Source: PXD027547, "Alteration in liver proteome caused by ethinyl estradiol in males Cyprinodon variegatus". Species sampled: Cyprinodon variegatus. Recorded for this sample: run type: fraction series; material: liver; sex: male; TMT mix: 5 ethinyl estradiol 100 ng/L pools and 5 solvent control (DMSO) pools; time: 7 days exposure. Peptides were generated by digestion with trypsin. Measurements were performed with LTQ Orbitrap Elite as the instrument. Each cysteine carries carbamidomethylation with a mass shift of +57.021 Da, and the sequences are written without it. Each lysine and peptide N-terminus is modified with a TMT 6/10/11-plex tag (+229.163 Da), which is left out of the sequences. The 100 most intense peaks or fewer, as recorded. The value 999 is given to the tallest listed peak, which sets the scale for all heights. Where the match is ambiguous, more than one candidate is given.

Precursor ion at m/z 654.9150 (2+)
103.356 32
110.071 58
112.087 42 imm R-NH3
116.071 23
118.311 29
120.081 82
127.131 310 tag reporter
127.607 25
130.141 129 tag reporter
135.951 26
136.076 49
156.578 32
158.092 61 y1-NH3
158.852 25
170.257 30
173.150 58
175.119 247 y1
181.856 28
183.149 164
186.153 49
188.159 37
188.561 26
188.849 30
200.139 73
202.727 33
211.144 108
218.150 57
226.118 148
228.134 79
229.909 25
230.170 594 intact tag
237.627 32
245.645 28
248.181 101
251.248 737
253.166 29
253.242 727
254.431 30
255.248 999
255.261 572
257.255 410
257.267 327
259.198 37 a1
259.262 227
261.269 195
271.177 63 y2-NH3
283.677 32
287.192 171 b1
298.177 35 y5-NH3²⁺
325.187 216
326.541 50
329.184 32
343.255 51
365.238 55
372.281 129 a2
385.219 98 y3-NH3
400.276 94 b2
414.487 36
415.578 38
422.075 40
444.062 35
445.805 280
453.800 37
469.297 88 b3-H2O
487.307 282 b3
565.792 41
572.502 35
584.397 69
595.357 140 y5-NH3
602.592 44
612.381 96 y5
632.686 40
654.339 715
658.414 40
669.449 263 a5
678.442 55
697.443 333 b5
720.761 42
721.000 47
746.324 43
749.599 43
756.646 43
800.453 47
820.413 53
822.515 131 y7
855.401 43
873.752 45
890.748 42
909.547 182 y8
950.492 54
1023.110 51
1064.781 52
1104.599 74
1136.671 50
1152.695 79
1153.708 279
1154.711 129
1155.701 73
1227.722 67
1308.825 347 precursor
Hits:
1. GISPIPINLR	very high
Mods: only the fixed ones | Monoisotopic mass: 1307.8128 Da | Precursor mass error: +2.0 ppm | Share of listed intensity explained: 30% | Bond coverage: 5 of 9 | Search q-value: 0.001 | Measured neutral mass: 1307.815 Da | Residues whose order the peaks leave open: P4-I5, P6-L9